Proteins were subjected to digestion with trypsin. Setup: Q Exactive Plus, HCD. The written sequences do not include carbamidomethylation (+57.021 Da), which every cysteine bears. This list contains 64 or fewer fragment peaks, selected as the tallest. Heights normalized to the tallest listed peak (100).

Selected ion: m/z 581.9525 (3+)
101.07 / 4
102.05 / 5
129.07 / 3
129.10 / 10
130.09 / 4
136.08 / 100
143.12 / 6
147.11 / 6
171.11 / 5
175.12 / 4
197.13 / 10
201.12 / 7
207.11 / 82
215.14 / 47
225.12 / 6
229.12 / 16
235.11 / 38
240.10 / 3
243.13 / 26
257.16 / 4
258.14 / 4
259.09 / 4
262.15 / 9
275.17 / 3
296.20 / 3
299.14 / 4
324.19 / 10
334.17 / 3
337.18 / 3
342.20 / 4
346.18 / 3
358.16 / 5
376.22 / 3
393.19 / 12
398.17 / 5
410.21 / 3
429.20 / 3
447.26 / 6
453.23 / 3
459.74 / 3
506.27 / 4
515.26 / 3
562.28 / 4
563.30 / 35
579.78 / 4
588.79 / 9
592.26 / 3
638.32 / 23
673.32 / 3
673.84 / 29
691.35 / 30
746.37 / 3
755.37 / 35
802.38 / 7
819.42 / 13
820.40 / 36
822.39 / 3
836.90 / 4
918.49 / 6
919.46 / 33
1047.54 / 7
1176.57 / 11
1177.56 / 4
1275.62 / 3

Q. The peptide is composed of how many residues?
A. It has 15 residues.

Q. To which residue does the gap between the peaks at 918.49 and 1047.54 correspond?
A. Observed difference: 129.05. Matching residue: glutamate (E). Residue mass: 129.04.

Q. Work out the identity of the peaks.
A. 147.11 = y1+ +K, 275.17 = y2+ +Q, 376.22 = y3+ +T, 447.26 = y4+ +A, 562.28 = y5+ +D, 819.42 = y7+ +KE, 410.21 = y7++, 918.49 = y8+ +V, 459.74 = y8++, 1047.54 = y9+ +E, 1176.57 = y10+ +E, 588.79 = y10++, 1275.62 = y11+ +V, 638.32 = y11++, 673.84 = y12++ +A, 755.37 = y13++ +Y, 836.90 = y14++ +Y, 235.11 = b2+ +AY, 398.17 = b3+ +Y, 129.10 = y1-H2O+, 130.09 = y1-NH3+, 257.16 = y2-H2O+, 258.14 = y2-NH3+, 673.32 = y6-H2O+, 802.38 = y7-NH3+, 515.26 = y9-H2O++, 579.78 = y10-H2O++, 746.37 = y13-H2O++, 207.11 = a2+, 143.12 = int. AV-CO, 171.11 = int. AV, 201.12 = int. VE-CO, 229.12 = int. VE, 259.09 = int. EE, 334.17 = int. YAV, 358.16 = int. VEE, 429.20 = int. AVEE, 101.07 = Imm-Q, 102.05 = Imm-E, 136.08 = Imm-Y

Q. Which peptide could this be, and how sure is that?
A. AYYAVEEVKEDATQK (very strong, 99%)
Probable co-eluting peptide: EIVEQGLMSR, 2+, precursor 581.30. Ions: 175.12 = y1+, 243.13 = b2+, 262.15 = y2+, 342.20 = b3+, 393.19 = y3+, 506.27 = y4+, 563.30 = y5+, 691.35 = y6+, 820.40 = y7+, 919.46 = y8+